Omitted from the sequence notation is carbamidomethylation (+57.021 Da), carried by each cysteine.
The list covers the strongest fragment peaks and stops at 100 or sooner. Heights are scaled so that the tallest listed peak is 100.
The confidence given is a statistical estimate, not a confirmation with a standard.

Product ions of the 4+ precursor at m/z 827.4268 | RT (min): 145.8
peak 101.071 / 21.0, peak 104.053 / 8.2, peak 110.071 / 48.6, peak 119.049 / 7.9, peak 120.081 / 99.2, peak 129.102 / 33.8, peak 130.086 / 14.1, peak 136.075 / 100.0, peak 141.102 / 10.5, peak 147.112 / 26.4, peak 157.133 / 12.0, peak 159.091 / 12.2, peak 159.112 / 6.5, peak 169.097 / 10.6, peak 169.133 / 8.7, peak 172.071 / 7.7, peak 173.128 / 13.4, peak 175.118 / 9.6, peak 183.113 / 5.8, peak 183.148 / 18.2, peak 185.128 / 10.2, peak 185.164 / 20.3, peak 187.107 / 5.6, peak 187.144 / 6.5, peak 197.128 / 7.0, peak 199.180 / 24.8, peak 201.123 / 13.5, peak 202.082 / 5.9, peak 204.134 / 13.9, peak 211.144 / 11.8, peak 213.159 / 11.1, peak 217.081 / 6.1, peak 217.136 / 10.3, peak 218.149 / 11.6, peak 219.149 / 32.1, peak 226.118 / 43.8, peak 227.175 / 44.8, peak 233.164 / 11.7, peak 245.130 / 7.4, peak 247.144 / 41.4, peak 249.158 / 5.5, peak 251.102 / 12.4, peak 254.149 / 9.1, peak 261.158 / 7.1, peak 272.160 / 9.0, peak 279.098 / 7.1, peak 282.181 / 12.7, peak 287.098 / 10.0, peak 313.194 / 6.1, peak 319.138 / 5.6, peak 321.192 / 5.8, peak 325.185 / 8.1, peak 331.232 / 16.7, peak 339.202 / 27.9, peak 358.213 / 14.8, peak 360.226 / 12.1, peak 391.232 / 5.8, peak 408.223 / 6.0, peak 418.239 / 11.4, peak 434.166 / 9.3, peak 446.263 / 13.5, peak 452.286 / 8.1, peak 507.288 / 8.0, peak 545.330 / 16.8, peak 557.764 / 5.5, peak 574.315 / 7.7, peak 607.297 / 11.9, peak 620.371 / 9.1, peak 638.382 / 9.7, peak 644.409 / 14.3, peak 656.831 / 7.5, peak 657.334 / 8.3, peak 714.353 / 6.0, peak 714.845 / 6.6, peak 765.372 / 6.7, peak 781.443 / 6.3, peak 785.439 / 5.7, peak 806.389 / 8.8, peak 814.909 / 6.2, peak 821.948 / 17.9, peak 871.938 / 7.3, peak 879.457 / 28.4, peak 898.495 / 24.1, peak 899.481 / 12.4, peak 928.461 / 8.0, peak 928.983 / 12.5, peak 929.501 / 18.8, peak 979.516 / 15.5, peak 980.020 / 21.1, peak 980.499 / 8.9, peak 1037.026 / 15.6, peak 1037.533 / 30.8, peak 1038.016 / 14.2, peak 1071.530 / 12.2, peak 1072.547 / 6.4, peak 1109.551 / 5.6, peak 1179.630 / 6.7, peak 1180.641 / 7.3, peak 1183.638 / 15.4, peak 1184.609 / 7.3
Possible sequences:
* LPQLSVFGNDYDTVDGTGVRDYIHVVDLAK | confident, 99%
Modifications: none | Molecular formula: C148H228N38O48 | Cleavages seen: 17 of 29 | Observed mass: 3305.678 Da | Order taken from the database: L1-P2, S5-V6, F7-D10, G16-I23
Interpreted peaks:
101.071  Imm-Q
110.071  Imm-H
120.081  Imm-F
129.102  y(1)-H2O
130.086  y(1)-NH3
136.075  Imm-Y
147.112  y(1)
157.133  internal-LA-CO
159.112  internal-SV-CO
169.097  internal-SV-H2O
172.071  internal-GN
183.148  a(2)
185.128  internal-LA
187.107  internal-SV
201.123  y(2)-NH3
211.144  b(2)
217.081  internal-DT
218.149  y(2)
219.149  internal-VF-CO
226.118  internal-PQ
247.144  internal-VF
251.102  internal-DY-CO
261.158  y(7)³⁺
279.098  internal-DY
287.098  internal-GND
319.138  internal-FGN
321.192  b(3)-H2O
331.232  y(3)
339.202  b(3)
391.232  y(7)²⁺
434.166  internal-FGND
446.263  y(4)
452.286  b(4)
545.330  y(5)
620.371  b(6)-H2O
638.382  b(6)
644.409  y(6)
781.443  y(7)
821.948  y(15)²⁺
879.457  y(16)²⁺
928.983  y(17)²⁺
979.516  y(18)²⁺
980.020  y(18)²⁺ isotope
1037.026  y(19)²⁺
1037.533  y(19)²⁺ isotope
1071.530  b(10)
1109.551  y(20)-H2O²⁺

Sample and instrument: Protein cleavage by trypsin. Instrument = Q Exactive; fragmentation = HCD.